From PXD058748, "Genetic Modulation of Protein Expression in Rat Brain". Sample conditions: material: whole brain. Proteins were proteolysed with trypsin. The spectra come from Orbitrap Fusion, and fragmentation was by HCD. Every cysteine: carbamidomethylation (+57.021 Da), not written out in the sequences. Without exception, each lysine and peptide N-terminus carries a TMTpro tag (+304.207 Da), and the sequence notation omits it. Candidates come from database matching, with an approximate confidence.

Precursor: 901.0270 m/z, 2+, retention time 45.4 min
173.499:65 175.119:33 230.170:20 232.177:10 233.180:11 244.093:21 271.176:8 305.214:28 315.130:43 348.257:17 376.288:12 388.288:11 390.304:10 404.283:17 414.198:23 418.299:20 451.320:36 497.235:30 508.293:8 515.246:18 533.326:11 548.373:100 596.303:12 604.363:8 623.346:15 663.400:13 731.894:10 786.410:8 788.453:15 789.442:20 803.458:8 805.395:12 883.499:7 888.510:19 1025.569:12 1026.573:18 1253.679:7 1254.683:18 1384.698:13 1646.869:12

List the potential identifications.
VEAANVHIDPK
How sure: 99%

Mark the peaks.
tag ion = 305.214 | a1 = 376.288 | b1 = 404.283 | y1 = 451.320 | b2 = 533.326 | y2 = 548.373 | b3 = 604.363 | y3 = 663.400 | b5 = 789.442 | b6 = 888.510 | b7 = 1025.569 | b9 = 1253.679

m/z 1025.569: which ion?
m/z: 1025.569 | Ion: b7 | Description: the first 7 residues (VEAANVH), charge 1+

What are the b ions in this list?
b1, b2, b3, b5, b6, b7 and b9.

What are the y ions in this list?
y1, y2 and y3.